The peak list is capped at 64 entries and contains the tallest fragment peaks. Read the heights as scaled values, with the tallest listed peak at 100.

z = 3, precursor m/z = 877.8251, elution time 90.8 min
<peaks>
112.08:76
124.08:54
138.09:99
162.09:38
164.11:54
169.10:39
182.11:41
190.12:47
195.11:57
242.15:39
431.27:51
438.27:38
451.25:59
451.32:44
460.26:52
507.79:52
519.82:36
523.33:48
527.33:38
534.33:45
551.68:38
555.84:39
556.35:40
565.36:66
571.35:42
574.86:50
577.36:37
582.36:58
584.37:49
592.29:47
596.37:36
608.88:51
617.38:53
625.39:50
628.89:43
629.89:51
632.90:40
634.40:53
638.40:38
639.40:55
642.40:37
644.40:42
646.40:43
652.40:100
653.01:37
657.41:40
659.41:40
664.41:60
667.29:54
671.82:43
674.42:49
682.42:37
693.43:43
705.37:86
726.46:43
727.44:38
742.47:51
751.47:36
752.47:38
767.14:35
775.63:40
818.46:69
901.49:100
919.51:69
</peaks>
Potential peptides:
- (+304.21)-GDDILTILTEVNYEVSNK(+304.21) (fairly high)
PTMs: a TMTpro tag on the N-terminus and a TMTpro tag on K18; Molecular formula: C104[13C]14H193N23[15N]4O39; Calculated mass: 2630.4300 Da; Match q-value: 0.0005; Source protein: Caspase-8 (CASP8, Q14790); Order taken from the database: G1-D3, I7-E14
Fragment annotation:
- b6-H2O, 901.49
- y3, 652.40
- b4, 705.37
- b5, 818.46
- b6, 919.51
- y2, 565.36
- b3, 592.29
- y1, 451.32
- y4, 751.47

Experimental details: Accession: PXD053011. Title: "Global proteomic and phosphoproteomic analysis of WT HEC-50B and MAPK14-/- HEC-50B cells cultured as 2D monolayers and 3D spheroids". Derived from Homo sapiens. The proteins underwent trypsin digestion. Instrument: Orbitrap Exploris 480, HCD.